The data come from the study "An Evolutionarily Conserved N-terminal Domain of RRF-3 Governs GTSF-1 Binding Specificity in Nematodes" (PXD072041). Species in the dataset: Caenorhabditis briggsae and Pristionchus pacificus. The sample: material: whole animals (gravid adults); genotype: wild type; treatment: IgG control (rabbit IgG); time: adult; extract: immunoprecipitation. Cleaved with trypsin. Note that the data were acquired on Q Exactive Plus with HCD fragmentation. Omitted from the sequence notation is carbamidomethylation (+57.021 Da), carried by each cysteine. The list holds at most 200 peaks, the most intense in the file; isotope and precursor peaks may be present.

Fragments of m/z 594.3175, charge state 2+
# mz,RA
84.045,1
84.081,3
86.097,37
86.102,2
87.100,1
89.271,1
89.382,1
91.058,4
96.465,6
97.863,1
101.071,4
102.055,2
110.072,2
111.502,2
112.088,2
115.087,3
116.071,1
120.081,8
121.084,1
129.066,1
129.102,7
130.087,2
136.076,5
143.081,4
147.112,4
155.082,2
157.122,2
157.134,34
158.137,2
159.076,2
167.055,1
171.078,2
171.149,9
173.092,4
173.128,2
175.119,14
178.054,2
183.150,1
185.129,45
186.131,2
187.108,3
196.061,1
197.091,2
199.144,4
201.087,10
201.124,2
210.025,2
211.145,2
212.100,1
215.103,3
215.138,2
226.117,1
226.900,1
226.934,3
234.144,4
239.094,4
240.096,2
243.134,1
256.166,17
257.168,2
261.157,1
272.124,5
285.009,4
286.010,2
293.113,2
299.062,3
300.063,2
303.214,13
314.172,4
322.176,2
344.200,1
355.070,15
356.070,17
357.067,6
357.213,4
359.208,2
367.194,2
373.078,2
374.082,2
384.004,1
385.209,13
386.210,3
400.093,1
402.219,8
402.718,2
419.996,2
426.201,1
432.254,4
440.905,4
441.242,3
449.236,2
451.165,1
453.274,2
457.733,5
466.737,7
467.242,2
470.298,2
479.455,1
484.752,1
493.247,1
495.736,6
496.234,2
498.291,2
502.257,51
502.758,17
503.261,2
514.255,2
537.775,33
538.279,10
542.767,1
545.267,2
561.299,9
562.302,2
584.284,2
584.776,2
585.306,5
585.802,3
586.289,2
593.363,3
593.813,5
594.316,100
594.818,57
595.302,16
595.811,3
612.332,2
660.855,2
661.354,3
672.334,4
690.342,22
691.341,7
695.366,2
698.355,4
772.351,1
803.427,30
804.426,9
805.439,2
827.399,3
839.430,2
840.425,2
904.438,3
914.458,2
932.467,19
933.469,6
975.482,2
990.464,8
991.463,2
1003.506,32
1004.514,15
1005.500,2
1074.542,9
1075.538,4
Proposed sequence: LAAELEEEKR
Confidence: high
Modified residues: none; Elemental formula: C50H86N14O19; Share of listed intensity explained: 71%; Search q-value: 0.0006; From protein: Uncharacterized protein (WBGene00112426, A0A2A6CCN8); Organism: Pristionchus pacificus
Assigned peaks: 84.045 immonium E-H2O | 84.081 immonium K-NH3 | 86.097 immonium L/I | 87.100 immonium L/I isotope | 102.055 immonium E | 112.088 immonium R-NH3 | 115.087 internal AA-CO | 143.081 internal AA | 157.134 a2 | 158.137 a2 isotope | 173.092 internal AE-CO | 175.119 y1 | 185.129 b2 | 186.131 b2 isotope | 201.087 internal AE | 215.138 internal EL-CO | 243.134 internal EL | 256.166 b3 | 257.168 b3 isotope | 272.124 internal AAE | 303.214 y2 | 314.172 internal AEL | 357.213 a4 | 367.194 b4-H2O | 385.209 b4 | 386.210 b4 isotope | 402.219 y6^2+ | 402.718 y6^2+ isotope | 432.254 y3 | 457.733 y7-H2O^2+ | 466.737 y7^2+ | 467.242 y7^2+ isotope | 470.298 a5 | 493.247 y8-H2O^2+ | 498.291 b5 | 502.257 y8^2+ | 502.758 y8^2+ isotope | 503.261 y8^2+ 2nd isotope | 537.775 y9^2+ | 538.279 y9^2+ isotope | 561.299 y4 | 562.302 y4 isotope | 594.316 parent^2+ | 594.818 parent^2+ isotope | 672.334 y5-H2O | 690.342 y5 | 691.341 y5 isotope | 803.427 y6 | 804.426 y6 isotope | 914.458 y7-H2O | 932.467 y7 | 933.469 y7 isotope | 1003.506 y8 | 1004.514 y8 isotope | 1074.542 y9 | 1075.538 y9 isotope